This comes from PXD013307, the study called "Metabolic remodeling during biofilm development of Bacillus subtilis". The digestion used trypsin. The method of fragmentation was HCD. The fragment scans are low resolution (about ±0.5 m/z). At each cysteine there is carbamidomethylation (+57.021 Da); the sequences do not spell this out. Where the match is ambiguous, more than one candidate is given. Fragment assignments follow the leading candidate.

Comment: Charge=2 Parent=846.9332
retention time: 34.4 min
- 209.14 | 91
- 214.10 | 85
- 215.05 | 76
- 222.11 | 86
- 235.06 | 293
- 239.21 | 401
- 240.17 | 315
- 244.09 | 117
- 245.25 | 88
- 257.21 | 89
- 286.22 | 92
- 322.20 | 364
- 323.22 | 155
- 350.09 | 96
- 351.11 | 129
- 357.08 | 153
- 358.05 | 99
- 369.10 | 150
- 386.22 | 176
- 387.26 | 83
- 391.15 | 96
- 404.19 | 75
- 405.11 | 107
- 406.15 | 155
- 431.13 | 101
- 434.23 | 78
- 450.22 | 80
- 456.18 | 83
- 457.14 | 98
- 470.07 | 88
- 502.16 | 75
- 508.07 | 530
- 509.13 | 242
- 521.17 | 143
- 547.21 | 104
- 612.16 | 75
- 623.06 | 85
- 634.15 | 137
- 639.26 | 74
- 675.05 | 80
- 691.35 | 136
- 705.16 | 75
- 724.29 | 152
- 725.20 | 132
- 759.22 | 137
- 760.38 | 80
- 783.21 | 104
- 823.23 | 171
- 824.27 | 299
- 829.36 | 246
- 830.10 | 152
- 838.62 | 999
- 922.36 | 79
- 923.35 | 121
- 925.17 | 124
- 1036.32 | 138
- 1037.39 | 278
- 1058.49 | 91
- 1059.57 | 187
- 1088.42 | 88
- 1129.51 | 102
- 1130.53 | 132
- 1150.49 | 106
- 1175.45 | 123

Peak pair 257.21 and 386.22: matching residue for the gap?
The gap is 129.01, which matches glutamate (E), residue mass 129.04.

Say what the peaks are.
322.20: y2 +FR, 508.07: y4 +GE, 623.06: y5 +D, 724.29: y6 +T, 823.23: y7 +V, 922.36: y8 +V, 1036.32: y9 +N, 257.21: b2 +QK, 386.22: b3 +E, 434.23: y3-NH3, 239.21: b2-H2O, 369.10: b3-NH3, 470.07: b4-NH3, 639.26: b6-H2O, 509.13: y4 13C

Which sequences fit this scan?
QKETGLNVVTDGEFR
Confidence: 99%